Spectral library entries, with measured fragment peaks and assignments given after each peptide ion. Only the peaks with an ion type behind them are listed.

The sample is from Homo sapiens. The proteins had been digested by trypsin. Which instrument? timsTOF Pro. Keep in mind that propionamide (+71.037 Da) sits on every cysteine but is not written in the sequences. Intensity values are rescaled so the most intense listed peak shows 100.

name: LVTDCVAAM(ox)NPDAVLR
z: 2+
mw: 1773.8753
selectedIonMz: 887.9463
productMz: [288.202, 458.315, 603.281, 670.389, 702.351, 784.428, 844.426, 931.463, 991.453, 1002.504, 1073.542, 1172.619]
I: [28, 29, 23, 68, 24, 44, 31, 59, 24, 85, 100, 18]
ion: ["y2", "y4", "b5", "y6", "b6", "y7", "b8", "y8", "b9", "y9", "y10", "y11"]
Reliability: almost certain, 99%